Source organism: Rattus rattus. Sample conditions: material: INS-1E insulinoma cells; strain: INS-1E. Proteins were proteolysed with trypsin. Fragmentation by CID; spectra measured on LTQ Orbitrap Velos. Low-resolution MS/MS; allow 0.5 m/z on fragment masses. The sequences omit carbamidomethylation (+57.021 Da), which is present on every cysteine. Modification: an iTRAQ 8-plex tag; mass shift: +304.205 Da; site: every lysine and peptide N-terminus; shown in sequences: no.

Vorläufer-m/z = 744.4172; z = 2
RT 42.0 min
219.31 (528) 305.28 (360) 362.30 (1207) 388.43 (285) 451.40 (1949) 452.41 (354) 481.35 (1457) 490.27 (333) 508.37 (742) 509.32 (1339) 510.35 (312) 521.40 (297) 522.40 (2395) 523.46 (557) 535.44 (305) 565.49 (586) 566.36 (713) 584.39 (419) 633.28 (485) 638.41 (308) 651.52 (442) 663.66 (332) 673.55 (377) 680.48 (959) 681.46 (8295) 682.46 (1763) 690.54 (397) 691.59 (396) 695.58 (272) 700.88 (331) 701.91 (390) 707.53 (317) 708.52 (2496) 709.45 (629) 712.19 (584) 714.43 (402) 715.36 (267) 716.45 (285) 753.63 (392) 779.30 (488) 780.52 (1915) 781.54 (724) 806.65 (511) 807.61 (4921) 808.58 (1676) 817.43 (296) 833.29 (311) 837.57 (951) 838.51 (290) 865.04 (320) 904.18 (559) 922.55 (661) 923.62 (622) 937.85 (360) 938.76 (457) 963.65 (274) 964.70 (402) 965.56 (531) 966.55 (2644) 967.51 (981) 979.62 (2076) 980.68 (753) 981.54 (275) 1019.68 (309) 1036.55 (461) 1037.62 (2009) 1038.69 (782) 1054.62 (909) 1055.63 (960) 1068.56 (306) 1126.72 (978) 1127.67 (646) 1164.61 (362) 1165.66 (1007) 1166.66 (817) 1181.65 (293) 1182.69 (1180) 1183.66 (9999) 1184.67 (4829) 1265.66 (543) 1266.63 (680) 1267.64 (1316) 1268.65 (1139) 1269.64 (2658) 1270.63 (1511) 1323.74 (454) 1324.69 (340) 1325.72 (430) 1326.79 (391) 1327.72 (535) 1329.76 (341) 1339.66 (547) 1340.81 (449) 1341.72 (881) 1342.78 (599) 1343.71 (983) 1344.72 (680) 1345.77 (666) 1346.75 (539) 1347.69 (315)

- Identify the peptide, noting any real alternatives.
  1. GFGDVGEAK [confident, 99%]

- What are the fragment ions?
  b4 = 681.46; y5 = 807.61; b7 = 966.55; y4 = 708.52; y2 = 522.40; y7 = 979.62; b8 = 1037.62; y1 = 451.40; b5 = 780.52; b4 M+1 = 682.46; y5 M+1 = 808.58; a2 = 481.35; b2 = 509.32; b1 = 362.30; b7 M+1 = 967.51; y8 = 1126.72; b6 = 837.57; b8 M+1 = 1038.69; y7 M+1 = 980.68; b5 M+1 = 781.54; b3 = 566.36; y6 = 922.55; y8 M+1 = 1127.67; y4 M+1 = 709.45; y2 M+1 = 523.46; y3 = 651.52; y4-H2O = 690.54; y1 M+1 = 452.41; b2 M+1 = 510.35; b8-H2O = 1019.68; b6 M+1 = 838.51

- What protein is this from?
  Ubiquitin associated protein 2-like (Ubap2l, A0A8I5ZUK2, Rattus norvegicus), residues 381 to 389 (not unique: other genes encoding it, 1).

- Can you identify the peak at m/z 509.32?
  The identity of the m/z 509.32 peak is b2: the first 2 residues (GF), charge 1+.